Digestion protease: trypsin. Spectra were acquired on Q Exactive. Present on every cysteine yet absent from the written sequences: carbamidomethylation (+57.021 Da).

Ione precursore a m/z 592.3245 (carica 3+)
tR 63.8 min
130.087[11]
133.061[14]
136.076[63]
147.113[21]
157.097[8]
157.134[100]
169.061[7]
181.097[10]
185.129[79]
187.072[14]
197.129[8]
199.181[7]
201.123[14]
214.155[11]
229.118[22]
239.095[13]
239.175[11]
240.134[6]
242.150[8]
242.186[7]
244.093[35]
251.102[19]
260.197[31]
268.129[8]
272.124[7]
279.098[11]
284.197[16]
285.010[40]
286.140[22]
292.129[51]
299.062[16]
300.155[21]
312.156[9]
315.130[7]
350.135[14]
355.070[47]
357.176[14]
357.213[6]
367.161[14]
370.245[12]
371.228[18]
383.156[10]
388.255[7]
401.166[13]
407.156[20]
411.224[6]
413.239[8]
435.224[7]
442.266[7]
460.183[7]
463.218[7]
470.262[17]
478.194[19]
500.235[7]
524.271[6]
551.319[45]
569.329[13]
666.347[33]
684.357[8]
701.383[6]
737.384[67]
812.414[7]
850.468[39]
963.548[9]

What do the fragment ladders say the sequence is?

With m/z 592.3245 and charge 3+, the precursor has a neutral mass of 1773.952 Da.

For the y series, read from the C-terminus and start from water plus a proton (19.018):
y1 147.113: +128.095 = K
y2 260.197: +113.084 = L/I
y3 388.255: +128.058 = Q
y4 551.319: +163.064 = Y
y5 666.347: +115.028 = D
y6 737.384: +71.037 = A
y7 850.468: +113.084 = L/I
y8 963.548: +113.080 = L/I
Intact peptide (MH+) less the final y ion: 811.41 = unidentified residues

b series, N-terminal residue first, counted from a proton (1.007):
b2 185.129: +184.122 = a gap consistent with A + L/I
b3 284.197: +99.068 = V
b4 413.239: +129.042 = E
b5 470.262: +57.023 = G
b6 569.329: +99.067 = V
b7 684.357: +115.028 = D
b8 812.414: +128.057 = Q

Putting the steps together: (184.122 Da)VEGVDQLLADYQLK. This is not a full sequence. Each L may be isoleucine.

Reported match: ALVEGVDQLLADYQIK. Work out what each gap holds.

184.122: AL, 184.121 by calculation
Its calculated mass is 1773.951 Da, and the precursor gives 1773.952.

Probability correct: 0.99
Assignments: {"130.087": "y1-NH3", "136.076": "immonium Y", "147.113": "y1", "157.097": "int GV", "157.134": "a2", "169.061": "int EG-H2O", "185.129": "b2", "187.072": "int EG", "201.123": "int VE-CO", "214.155": "int QL-CO", "229.118": "int VE", "242.150": "int QL", "242.186": "y2-H2O", "244.093": "int DQ", "251.102": "int DY-CO", "260.197": "y2", "268.129": "int VEG-H2O", "272.124": "int GVD", "279.098": "int DY", "284.197": "b3", "286.140": "int VEG", "292.129": "int YQ", "300.155": "int LAD", "350.135": "int ADY", "357.176": "int DQL", "370.245": "y3-H2O", "371.228": "y3-NH3", "388.255": "y3", "401.166": "int EGVD", "407.156": "int DYQ", "413.239": "b4", "442.266": "a5", "463.218": "int LADY", "470.262": "b5", "478.194": "int ADYQ", "551.319": "y4", "569.329": "b6", "666.347": "y5", "684.357": "b7", "737.384": "y6", "812.414": "b8", "850.468": "y7", "963.548": "y8"}